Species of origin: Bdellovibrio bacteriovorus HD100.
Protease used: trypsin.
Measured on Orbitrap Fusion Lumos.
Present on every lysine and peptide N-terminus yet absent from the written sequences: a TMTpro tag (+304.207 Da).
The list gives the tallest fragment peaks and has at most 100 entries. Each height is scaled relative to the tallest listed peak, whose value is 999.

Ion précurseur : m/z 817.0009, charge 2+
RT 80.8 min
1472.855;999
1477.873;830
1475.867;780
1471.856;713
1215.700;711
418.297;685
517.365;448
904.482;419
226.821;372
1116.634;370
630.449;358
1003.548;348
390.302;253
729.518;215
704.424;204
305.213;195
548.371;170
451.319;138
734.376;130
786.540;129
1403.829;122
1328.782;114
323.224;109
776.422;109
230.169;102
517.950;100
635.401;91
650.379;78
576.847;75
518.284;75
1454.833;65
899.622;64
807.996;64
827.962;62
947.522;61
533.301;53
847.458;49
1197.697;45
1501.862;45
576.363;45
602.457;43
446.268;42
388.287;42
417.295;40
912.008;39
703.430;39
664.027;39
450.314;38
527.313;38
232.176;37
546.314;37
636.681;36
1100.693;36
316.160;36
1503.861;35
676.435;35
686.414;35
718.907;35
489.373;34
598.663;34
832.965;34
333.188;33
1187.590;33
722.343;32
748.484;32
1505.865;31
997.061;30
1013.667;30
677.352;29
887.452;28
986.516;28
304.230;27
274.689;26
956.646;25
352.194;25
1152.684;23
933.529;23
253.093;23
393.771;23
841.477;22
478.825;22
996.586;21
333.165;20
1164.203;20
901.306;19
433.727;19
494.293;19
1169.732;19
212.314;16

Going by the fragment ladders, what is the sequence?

For precursor m/z 817.0009 and charge 2+: neutral mass 1631.987 Da.

y ions in order from the C-terminus, measured from water plus a proton (19.018):
y ion 333.188: +314.170 = an unresolved gap
y ion 446.268: +113.080 = L/I
y ion 533.301: +87.033 = S
y ion 677.352: +144.051 = maybe G + S; order not shown
y ion 734.376: +57.024 = G
y ion 847.458: +113.082 = L/I
y ion 904.482: +57.024 = G
y ion 1003.548: +99.066 = V
y ion 1116.634: +113.086 = L/I
y ion 1215.700: +99.066 = V
The gap from the last y ion to the whole peptide (MH+) is 417.29, which corresponds to L/I with the terminal +304.21

b ladder, read from the N-terminal end, beginning with a proton (1.007):
b1 418.297: +417.290 = L/I with the terminal +304.21
b2 517.365: +99.068 = V
b3 630.449: +113.084 = L/I
b4 729.518: +99.069 = V
b5 786.540: +57.022 = G
b6 899.622: +113.082 = L/I
b7 956.646: +57.024 = G
b8 1013.667: +57.021 = G
b9 1100.693: +87.026 = S

Reading, N- to C-terminus: LVLVGLGGSSL<314.170> (unresolved stretches are given as masses). L stands for leucine or isoleucine, which have the same mass.

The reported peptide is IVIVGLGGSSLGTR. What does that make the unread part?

- GTR: calculated 314.170, observed 314.170
Its calculated mass is 1631.989 Da, and the precursor gives 1631.987.

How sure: 0.99
Interpreted peaks:
305.213,cleaved tag
316.160,y3-NH3
333.188,y3
390.302,a1
418.297,b1
446.268,y4
489.373,a2
517.365,b2
533.301,y5
602.457,a3
630.449,b3
677.352,y7
729.518,b4
734.376,y8
786.540,b5
807.996,prec-H2O^2
847.458,y9
887.452,y10-NH3
899.622,b6
904.482,y10
956.646,b7
986.516,y11-NH3
1003.548,y11
1013.667,b8
1100.693,b9
1116.634,y12
1197.697,y13-H2O
1215.700,y13